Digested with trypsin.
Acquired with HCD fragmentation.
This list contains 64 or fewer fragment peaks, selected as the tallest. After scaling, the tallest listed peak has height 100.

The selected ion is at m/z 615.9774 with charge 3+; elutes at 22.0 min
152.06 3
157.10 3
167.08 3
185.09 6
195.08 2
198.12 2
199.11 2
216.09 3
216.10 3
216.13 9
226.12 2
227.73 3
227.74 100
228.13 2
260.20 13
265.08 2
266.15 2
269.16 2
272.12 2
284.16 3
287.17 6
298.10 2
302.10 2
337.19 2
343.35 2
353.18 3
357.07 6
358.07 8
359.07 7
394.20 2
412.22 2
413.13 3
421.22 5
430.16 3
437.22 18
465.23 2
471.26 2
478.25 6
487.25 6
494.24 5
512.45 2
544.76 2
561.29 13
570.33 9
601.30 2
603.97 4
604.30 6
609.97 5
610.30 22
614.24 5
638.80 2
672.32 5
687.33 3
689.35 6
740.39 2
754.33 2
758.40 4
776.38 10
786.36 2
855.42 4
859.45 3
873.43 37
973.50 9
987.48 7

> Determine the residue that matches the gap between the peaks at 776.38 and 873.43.
The peaks are 97.05 apart, matching proline (P) with residue mass 97.05.

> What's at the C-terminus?
Lysine (K).

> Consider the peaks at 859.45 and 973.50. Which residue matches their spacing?
The match is asparagine (N): gap 114.05, residue mass 114.04.

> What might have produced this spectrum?
SKAPSVSTTNPSQGEDLK
Confidence in the match: 99%

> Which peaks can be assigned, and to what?
y2 (260.20), y5 (561.29), y6 (689.35), y7 (776.38), y8 (873.43), y8²⁺ (437.22), y9 (987.48), y9²⁺ (494.24), y10²⁺ (544.76), y12²⁺ (638.80), b2 (216.13), b3 (287.17), b5 (471.26), b6 (570.33), b8 (758.40), b9 (859.45), b10 (973.50), b10²⁺ (487.25), y6-NH3 (672.32), y8-H2O (855.42), b2-H2O (198.12), b2-NH3 (199.11), b3-H2O (269.16), b8-H2O (740.39), b9-H2O²⁺ (421.22), b10-H2O²⁺ (478.25), parent-H2O³⁺ (609.97), parent-NH3³⁺ (610.30), internal-PS-CO (157.10), internal-PS-H2O (167.08), internal-PS (185.09), internal-TN (216.10), internal-PSV-H2O (266.15), internal-PSV (284.16), internal-GED (302.10), internal-QGED (430.16), internal-PSQGED (614.24)

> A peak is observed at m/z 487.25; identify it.
That peak, m/z 487.25, is b10²⁺: the first 10 residues (SKAPSVSTTN), charge 2+.

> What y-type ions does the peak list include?
y2, y5, y6, y7, y8, y9, y10 and y12.

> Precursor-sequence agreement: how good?
Against the calculated m/z of 615.9778, the error is -0.7 ppm.